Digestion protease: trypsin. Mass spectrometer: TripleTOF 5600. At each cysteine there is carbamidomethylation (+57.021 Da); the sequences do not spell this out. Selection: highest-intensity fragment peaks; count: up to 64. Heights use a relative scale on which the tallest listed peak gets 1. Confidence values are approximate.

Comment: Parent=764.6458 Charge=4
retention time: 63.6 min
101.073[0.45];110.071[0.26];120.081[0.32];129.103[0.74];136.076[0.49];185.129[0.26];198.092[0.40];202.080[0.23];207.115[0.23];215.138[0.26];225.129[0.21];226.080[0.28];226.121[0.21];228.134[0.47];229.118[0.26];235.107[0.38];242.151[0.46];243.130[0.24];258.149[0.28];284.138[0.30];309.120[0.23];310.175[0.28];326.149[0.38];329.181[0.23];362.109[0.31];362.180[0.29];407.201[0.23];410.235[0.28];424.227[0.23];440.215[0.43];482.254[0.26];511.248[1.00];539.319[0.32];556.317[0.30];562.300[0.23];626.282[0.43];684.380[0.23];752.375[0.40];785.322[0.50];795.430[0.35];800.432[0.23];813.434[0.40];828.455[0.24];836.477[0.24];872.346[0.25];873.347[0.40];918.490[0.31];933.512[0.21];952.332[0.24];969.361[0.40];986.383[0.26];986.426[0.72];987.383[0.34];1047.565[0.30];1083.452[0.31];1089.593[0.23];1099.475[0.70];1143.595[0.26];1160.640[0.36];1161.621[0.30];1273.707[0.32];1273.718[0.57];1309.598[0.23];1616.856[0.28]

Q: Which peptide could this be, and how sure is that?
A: INKAEKEIYALQNTLQVLNSCNSNYK (almost certain, 99%)

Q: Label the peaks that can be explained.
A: {"y(1)-H2O+": 129.10, "imm Y": 136.08, "b(2)+": 228.13, "y(2)+": 310.18, "KAE internal": 329.18, "NSC internal": 362.11, "b(4)-NH3+": 410.24, "y(3)+": 424.23, "y(4)+": 511.25, "b(5)+": 556.32, "y(6)+": 785.32, "b(7)-H2O+": 795.43, "b(14)-NH3++": 800.43, "b(7)+": 813.43, "y(7)+": 872.35, "y(8)-NH3+": 969.36, "y(8)+": 986.38, "b(9)+": 1089.59, "y(9)+": 1099.48, "b(10)-NH3+": 1143.60, "b(10)+": 1160.64, "b(11)+": 1273.72, "y(11)-NH3+": 1309.60, "b(14)+": 1616.86}

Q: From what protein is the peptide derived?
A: Coiled-coil domain-containing protein 39 (Ccdc39, Q9D5Y1), residues 685 to 710.

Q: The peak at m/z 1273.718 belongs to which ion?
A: The peak at m/z 1273.718 is assigned to b(11)+, which represents the first 11 residues (INKAEKEIYAL), charge 1+.

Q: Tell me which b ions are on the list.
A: b2, b5, b7, b9, b10, b11 and b14.

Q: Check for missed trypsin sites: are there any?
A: The count is 2, after K3 and K6.